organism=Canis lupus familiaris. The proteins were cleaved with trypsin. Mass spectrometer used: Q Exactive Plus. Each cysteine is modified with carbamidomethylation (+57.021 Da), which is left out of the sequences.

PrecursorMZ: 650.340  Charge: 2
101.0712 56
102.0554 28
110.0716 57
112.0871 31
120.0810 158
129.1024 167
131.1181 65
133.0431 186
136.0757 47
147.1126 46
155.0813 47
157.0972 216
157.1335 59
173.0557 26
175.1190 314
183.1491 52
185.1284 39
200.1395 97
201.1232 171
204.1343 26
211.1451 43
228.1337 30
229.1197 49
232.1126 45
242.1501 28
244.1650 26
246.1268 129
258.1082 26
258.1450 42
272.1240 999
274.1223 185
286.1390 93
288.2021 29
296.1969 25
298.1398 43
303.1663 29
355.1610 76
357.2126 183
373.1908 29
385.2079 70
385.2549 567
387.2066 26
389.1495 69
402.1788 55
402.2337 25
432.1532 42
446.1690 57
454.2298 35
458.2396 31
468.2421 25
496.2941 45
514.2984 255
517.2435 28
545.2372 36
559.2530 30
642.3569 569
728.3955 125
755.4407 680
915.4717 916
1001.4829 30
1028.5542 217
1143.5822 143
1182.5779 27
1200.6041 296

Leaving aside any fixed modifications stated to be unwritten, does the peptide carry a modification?
No, nothing to report.

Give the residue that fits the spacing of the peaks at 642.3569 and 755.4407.
The interval measures 113.0838 and matches leucine or isoleucine (L/I), residue mass 113.0841.

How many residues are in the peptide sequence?
Peptide length = 11 residues.

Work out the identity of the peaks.
175.1190 (y1 +R); 288.2021 (y2 +L); 385.2549 (y3 +P); 514.2984 (y4 +E); 642.3569 (y5 +Q); 755.4407 (y6 +L); 915.4717 (y7 +C); 458.2396 (y7++); 1028.5542 (y8 +L); 1143.5822 (y9 +D); 1200.6041 (y10 +G); 157.0972 (b2 +VG); 272.1240 (b3 +D); 385.2079 (b4 +L); 545.2372 (b5 +C); 129.1024 (a2); 357.2126 (a4); 517.2435 (a5); 173.0557 (int(GD)); 183.1491 (int(PL-CO)); 201.1232 (int(DL-CO)); 211.1451 (int(PL)); 229.1197 (int(DL)); 242.1501 (int(LQ)); 246.1268 (int(LC-CO)); 258.1082 (int(QE)); 274.1223 (int(LC)); 286.1390 (int(GDL)); 355.1610 (int(QEP)); 387.2066 (int(LCL)); 389.1495 (int(DLC)); 402.1788 (int(CLQ)); 446.1690 (int(GDLC)); 468.2421 (int(LQEP)); 101.0712 (imm. Q); 102.0554 (imm. E); 112.0871 (imm. R-NH3); 133.0431 (imm. C(cam))

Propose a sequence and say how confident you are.
VGDLCLQEPLR [very high, 99%]

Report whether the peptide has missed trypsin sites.
It has none.

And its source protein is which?
Gamma-interferon-inducible lysosomal thiol reductase (IFI30, A0A8C0S129), residues 46 to 56.